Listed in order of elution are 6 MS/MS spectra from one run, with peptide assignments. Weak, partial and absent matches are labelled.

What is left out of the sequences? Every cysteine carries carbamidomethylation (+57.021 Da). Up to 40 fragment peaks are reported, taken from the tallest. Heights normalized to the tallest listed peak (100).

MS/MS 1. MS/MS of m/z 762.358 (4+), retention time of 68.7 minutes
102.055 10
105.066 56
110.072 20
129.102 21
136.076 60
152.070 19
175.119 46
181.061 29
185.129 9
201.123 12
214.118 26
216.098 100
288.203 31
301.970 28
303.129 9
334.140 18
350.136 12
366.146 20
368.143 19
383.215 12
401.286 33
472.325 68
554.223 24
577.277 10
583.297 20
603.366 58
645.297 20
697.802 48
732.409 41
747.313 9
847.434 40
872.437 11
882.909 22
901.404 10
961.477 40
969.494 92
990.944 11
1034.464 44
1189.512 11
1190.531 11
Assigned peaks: 175.12 y1 | 288.20 y2 | 401.29 y3 | 472.33 y4 | 603.37 y5 | 732.41 y6 | 847.43 y7 | 961.48 y8 | 645.30 b6-H2O | 102.06 a1 | 110.07 H immonium | 136.08 Y immonium
Ranked matches:
1. EPHGEIYTNLKDNQNSDQNDEMALIR isolated at M+2 (75%)
2. other (25%)

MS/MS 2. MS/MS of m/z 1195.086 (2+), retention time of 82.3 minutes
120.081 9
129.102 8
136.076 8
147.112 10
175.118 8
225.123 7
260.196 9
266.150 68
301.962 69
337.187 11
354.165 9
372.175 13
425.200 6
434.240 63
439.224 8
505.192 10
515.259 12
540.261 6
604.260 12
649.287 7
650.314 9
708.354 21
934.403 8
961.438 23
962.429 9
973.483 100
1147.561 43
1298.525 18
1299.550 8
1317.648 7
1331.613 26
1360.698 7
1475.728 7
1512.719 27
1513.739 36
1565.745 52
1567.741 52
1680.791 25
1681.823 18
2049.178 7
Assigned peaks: 147.11 y1 | 260.20 y2 | 650.31 y5 | 1512.72 y13 | 372.18 b3 | 540.26 b5 | 708.35 b7 | 129.10 y1-H2O | 1565.75 y14-H2O | 225.12 b2-H2O | 354.17 b3-H2O | 425.20 b4-H2O | 266.15 APP internal | 337.19 APPA internal | 434.24 PPAPA internal
Ranked matches:
1. EIEAPPAPAPPVEEPVDM(ox)NEIK isolated at M+1 (90%)
Intensity explained: 37%; Residues whose order the peaks leave open: E1-E3, A4-P5, P6-A7, P8-A9, P10-D17, M18-E20

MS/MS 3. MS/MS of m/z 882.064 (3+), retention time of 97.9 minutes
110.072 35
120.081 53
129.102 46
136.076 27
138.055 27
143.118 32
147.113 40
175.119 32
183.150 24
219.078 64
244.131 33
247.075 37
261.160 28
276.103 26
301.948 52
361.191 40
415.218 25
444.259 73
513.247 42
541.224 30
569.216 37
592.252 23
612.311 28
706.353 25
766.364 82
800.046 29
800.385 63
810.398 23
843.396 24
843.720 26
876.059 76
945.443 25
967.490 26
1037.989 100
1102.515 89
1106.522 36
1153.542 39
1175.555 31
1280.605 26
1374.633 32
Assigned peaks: 175.12 y1 | 945.44 y15^2 | 1037.99 y17^2 | 1106.52 y18^2 | 247.08 b2 | 569.22 b5 | 592.25 b11^2 | 800.39 y12-NH3^2 | 276.10 b5-H2O^2 | 219.08 a2 | 541.22 a5 | 876.06 prec-NH3^3 | 110.07 H immonium | 120.08 F immonium | 136.08 Y immonium
Ranked matches:
1. DMANHGQSGERPFYEFLESCLR isolated at M+1 (90%)
Intensity explained: 41%; Residues whose order the peaks leave open: D1-M2, A3-N4, G6-Q7, S8-R11, P12-L21

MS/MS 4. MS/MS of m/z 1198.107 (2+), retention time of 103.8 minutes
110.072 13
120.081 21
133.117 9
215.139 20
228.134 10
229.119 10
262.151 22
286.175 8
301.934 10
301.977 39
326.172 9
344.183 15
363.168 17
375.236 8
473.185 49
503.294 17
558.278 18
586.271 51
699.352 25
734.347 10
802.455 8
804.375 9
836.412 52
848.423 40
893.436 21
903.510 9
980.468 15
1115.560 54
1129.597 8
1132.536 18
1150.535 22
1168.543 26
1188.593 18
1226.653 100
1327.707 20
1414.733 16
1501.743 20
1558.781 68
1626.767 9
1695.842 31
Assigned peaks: 262.15 y2 | 375.24 y3 | 503.29 y4 | 802.46 y6 | 903.51 y7 | 1129.60 y9 | 1226.65 y10 | 1327.71 y11 | 1414.73 y12 | 1501.74 y13 | 1558.78 y14 | 1695.84 y15 | 848.42 y15^2 | 229.12 b2 | 473.19 b4 | 586.27 b5 | 699.35 b6 | 836.41 b7 | 893.44 b8 | 980.47 b9 | 1168.54 b11 | 1150.54 b11-H2O | 558.28 a5 | 1188.59 prec-H2O^2 | 110.07 H immonium
Ranked matches:
1. DLEDIIHGSSTPPETWIQISR isolated at M+1 (99%)
Intensity explained: 73%; Residues whose order the peaks leave open: D1-L2, E3-D4, P13-E14, W16-I17, S20-R21

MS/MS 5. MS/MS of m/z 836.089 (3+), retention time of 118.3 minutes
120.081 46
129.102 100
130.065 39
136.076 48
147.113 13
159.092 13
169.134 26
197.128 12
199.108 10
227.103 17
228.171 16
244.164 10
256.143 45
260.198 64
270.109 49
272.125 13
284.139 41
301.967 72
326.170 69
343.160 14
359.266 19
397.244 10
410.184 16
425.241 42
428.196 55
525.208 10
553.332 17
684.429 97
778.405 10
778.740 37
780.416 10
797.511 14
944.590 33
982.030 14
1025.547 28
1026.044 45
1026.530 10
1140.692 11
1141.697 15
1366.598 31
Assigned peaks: 260.20 y2 | 359.27 y3 | 684.43 y6 | 797.51 y7 | 944.59 y8 | 1140.69 y10 | 982.03 y16^2 | 1025.55 y17^2 | 778.41 y19^3 | 270.11 b3 | 525.21 b5-H2O | 326.17 PEV internal | 425.24 PEVV internal | 428.20 GPWS internal | 553.33 PEVVK internal | 120.08 F immonium | 136.08 Y immonium | 159.09 W immonium | 778.74 y19^3 isotope | 1026.04 y17^2 isotope | 1141.70 y10 isotope
Ranked matches:
1. DGPWSDCIDRYPVFIPEVVKL isolated at M+1 (90%)
Intensity explained: 59%; Residues whose order the peaks leave open: D1-G2, D6-Y11, P12-V13, P16-V18, K20-L21

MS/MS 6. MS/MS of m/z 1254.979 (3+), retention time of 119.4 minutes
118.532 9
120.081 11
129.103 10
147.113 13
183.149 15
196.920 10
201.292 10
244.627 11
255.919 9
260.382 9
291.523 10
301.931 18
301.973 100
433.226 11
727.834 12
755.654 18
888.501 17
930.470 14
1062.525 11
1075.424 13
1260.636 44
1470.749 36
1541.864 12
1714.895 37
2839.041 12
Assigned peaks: 147.11 y1 | 1062.53 y10 | 1260.64 y12 | 1470.75 y14 | 1714.90 y16 | 888.50 b8 | 129.10 y1-H2O | 120.08 F immonium
Ranked matches:
1. LRDFVSAVGGESAVLETSLDPFPLPTVVESGEDVTK isolated at M+2 (60%)
2. other (40%)

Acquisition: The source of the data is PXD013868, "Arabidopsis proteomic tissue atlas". The sample comes from Arabidopsis thaliana. Sample details: strain: Columbia-0; genotype: wild type. The digestion used trypsin. Fragment spectra were generated by HCD and measured on Q Exactive HF.